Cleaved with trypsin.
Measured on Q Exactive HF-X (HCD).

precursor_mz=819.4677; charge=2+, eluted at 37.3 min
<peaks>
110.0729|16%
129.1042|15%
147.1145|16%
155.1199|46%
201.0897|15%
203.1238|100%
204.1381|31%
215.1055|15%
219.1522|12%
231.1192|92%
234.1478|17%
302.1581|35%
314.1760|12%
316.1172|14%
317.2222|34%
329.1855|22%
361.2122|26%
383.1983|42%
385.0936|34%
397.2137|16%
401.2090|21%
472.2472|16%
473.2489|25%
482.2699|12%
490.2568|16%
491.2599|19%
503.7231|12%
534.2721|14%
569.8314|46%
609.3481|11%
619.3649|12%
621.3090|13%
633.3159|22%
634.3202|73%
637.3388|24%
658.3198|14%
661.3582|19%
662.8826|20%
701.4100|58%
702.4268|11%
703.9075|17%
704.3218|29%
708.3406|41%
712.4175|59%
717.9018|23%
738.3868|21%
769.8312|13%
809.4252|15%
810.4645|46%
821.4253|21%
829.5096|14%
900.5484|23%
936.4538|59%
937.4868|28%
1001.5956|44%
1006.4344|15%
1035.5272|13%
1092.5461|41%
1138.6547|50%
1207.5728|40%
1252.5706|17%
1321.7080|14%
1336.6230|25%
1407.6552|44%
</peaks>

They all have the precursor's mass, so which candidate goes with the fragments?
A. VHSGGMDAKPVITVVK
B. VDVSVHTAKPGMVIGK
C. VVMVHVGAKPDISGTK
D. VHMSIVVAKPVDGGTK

Answer: B

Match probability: 0.99
Peaks accounted for: {"immonium H": 110.0729, "y1-H2O": 129.1042, "y1": 147.1145, "y2": 204.1381, "b2": 215.1055, "b3": 314.1760, "y3": 317.2222, "b4-H2O": 383.1983, "b4": 401.2090, "b5-H2O": 482.2699, "y11^2": 569.8314, "y12^2": 619.3649, "b6": 637.3388, "b13^2": 661.3582, "y13^2": 662.8826, "y7": 701.4100, "y14-NH3^2": 703.9075, "y14^2": 712.4175, "b14^2": 717.9018, "b7": 738.3868, "b8": 809.4252, "parent-H2O^2": 810.4645, "y8": 829.5096, "y9": 900.5484, "y10": 1001.5956, "y11": 1138.6547, "b13": 1321.7080}